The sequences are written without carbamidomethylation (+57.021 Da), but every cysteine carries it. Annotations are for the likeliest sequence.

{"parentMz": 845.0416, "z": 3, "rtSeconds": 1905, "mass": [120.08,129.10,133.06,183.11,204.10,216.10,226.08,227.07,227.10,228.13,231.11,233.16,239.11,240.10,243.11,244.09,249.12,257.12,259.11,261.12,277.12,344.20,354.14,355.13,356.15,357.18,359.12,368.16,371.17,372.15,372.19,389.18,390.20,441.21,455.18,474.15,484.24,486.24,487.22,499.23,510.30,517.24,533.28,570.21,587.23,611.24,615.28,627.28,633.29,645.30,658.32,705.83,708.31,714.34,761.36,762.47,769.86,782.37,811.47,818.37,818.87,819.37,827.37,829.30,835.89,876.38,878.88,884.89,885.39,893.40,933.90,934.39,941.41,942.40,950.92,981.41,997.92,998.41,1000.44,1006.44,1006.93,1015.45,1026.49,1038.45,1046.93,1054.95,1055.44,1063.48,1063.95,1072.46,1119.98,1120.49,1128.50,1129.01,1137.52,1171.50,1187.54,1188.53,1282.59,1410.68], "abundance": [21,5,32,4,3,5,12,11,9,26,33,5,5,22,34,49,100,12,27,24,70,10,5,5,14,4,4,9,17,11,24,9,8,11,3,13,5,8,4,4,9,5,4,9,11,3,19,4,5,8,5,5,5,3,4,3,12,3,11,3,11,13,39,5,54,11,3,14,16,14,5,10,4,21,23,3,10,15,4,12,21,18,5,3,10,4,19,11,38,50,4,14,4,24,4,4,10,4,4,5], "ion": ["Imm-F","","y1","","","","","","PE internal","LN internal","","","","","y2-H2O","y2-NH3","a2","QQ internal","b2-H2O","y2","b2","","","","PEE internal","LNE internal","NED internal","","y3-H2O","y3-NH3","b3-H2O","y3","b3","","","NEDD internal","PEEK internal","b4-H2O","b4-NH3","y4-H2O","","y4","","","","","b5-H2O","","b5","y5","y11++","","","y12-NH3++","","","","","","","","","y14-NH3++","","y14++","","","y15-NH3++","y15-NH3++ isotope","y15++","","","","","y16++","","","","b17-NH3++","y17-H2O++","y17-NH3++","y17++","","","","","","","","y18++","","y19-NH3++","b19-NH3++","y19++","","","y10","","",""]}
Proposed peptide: EFLNEDDPEEKGDKNQQQQQN
Posterior probability: 99%
PTMs: none
Formula: C103H157N31O44
Theoretical neutral mass: 2532.1001 Da
Precursor mass error: +1.1 ppm
Explained intensity: 66%
Cleavages seen: 13 of 20
Protein match: Cyclin-dependent kinase 19 (CDK19, Q9BWU1)
Measured neutral mass: 2532.103 Da
Residues the ladder does not order: E1-F2, P8-E10, G12-Q16

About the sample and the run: Derived from Homo sapiens. Peptide fragmentation: HCD.